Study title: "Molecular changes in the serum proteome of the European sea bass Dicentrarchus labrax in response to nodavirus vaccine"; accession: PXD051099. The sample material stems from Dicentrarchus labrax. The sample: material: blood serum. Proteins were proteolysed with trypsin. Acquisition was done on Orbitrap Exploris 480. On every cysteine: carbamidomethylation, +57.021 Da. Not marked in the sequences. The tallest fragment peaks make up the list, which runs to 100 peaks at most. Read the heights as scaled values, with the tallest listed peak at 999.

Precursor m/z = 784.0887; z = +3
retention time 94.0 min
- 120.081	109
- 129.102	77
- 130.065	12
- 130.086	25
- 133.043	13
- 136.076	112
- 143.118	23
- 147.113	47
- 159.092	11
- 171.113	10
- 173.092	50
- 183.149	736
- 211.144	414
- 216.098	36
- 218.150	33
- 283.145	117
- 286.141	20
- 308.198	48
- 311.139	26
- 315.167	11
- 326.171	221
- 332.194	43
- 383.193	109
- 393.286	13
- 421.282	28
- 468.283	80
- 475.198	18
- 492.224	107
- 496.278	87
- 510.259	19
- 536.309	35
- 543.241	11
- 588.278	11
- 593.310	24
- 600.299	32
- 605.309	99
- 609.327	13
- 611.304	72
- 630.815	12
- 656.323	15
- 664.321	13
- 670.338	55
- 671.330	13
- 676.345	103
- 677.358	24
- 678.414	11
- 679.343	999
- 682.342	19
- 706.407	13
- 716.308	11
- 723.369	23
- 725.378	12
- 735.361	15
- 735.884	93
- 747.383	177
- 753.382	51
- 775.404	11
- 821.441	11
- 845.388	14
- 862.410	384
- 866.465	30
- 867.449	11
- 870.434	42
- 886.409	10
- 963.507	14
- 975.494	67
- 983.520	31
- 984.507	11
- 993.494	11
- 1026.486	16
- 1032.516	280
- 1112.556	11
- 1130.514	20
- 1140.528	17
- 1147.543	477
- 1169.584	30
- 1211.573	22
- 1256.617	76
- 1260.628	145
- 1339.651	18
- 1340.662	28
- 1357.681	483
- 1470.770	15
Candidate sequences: {"RAVTQNLPLPLDGIDAALCNAK": "99%"}
Monoisotopic mass: 2349.2475 Da; Precursor neutral mass: 2349.244 Da; Order not shown by the fragments: R1-P8
Fragment ions: 129.102 -> y_1-H2O | 130.086 -> y_1-NH3 | 133.043 -> immonium C(cam) | 143.118 -> internal AV-CO | 147.113 -> y_1 | 171.113 -> internal AV | 183.149 -> internal LP-CO | 211.144 -> internal LP | 218.150 -> y_2 | 286.141 -> internal LDG | 308.198 -> internal PLP | 315.167 -> y_3-NH3 | 326.171 -> internal PLD | 332.194 -> y_3 | 383.193 -> internal PLDG | 421.282 -> internal LPLP | 475.198 -> y_4-NH3 | 492.224 -> y_4 | 496.278 -> internal PLDGI | 536.309 -> internal PLPLD | 588.278 -> y_5-NH3 | 605.309 -> y_5 | 611.304 -> internal PLDGID | 630.815 -> y_12^2+ | 670.338 -> y_13-H2O^2+ | 676.345 -> y_6 | 679.343 -> y_13^2+ | 735.884 -> y_14^2+ | 747.383 -> y_7 | 775.404 -> y_15-H2O^2+ | 845.388 -> y_8-NH3 | 862.410 -> y_8 | 975.494 -> y_9 | 1032.516 -> y_10 | 1130.514 -> y_11-NH3 | 1147.543 -> y_11 | 1260.628 -> y_12 | 1340.662 -> y_13-NH3 | 1357.681 -> y_13 | 1470.770 -> y_14